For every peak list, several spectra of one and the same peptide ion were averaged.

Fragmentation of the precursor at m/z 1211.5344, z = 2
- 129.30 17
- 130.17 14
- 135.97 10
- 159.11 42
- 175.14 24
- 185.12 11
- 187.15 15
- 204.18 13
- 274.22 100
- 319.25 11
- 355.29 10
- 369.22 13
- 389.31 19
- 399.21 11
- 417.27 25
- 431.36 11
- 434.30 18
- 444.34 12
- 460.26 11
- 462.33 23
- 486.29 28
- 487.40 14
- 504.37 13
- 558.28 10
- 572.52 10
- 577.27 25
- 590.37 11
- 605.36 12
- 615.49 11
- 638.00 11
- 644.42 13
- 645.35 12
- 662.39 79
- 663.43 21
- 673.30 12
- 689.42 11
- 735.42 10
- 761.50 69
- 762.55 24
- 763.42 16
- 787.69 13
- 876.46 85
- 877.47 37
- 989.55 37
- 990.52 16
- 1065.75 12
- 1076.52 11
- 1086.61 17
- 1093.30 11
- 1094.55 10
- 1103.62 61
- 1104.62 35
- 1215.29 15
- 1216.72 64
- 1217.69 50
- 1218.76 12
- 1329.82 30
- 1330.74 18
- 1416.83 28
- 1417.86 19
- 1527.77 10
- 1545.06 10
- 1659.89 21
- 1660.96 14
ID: DDWC(+57.02)WDQSILNIDVGTDDVR - confident, 99%
Modified residues: carbamidomethylation on C4 | Molecular formula: C103H152N28O38S | Theoretical neutral mass: 2421.0543 Da | Explained intensity: 73%
What each peak is:
159.11  imm W
175.14  y1
274.22  y2
389.31  y3
399.21  b3-H2O
417.27  b3
486.29  y4-H2O
504.37  y4
577.27  b4
605.36  y5
644.42  y6-H2O
662.39  y6
663.43  y6 isotope
735.42  a5
761.50  y7
762.55  y7 isotope
876.46  y8
877.47  y8 isotope
989.55  y9
990.52  y9 isotope
1076.52  b8-NH3
1086.61  y10-NH3
1103.62  y10
1104.62  y10 isotope
1216.72  y11
1217.69  y11 isotope
1329.82  y12
1330.74  y12 isotope
1416.83  y13
1417.86  y13 isotope
1659.89  y15
1660.96  y15 isotope

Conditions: Material from Zea mays was analysed. Peptides were fragmented with HCD. Fragment m/z values are accurate only to about 0.5.